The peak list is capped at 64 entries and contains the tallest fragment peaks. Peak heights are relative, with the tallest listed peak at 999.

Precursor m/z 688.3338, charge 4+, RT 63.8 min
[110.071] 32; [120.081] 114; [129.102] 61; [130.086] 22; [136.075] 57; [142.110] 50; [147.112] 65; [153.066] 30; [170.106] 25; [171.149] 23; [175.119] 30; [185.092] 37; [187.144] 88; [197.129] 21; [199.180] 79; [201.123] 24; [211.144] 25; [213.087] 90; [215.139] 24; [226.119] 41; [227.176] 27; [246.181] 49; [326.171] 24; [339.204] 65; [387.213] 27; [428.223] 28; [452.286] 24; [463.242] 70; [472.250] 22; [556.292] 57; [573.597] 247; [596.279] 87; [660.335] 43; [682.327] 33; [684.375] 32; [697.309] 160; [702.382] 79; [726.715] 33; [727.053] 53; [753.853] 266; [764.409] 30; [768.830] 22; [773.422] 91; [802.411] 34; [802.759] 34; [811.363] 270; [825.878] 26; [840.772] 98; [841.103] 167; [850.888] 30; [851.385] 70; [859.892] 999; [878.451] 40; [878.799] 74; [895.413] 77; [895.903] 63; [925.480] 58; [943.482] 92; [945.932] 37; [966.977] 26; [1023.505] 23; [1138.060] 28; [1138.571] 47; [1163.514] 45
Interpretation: IPQISYASTAPDLSDNSRYDFFSR
P(correct): 0.99
Modified residues: none
Ion assignments: 175.119: y1+; 556.292: y4+; 596.279: y9++; 697.309: y11++; 753.853: y12++; 811.363: y13++; 859.892: y14++; 573.597: y14+++; 895.413: y15++; 945.932: y16++; 211.144: b2+; 339.204: b3+; 452.286: b4+; 702.382: b6+; 773.422: b7+; 850.888: y14-H2O++; 851.385: y14-NH3++; 684.375: b6-H2O+; 943.482: b9-H2O+; 185.092: internal PD-CO; 201.123: internal IS; 213.087: internal PD; 226.119: internal PQ; 326.171: internal PDL; 660.335: internal PQISYA; 120.081: immonium F; 136.075: immonium Y

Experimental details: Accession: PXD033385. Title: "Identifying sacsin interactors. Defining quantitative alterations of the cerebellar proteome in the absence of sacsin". Species listed for the study: Homo sapiens and Mus musculus. Sample details: strain: C57BL/6; material: cerebellum; genotype: wild type; extract: whole tissue lysate (8 M urea); method: Orbitrap Exploris 480. Proteolysis: trypsin. Dissociation method: HCD.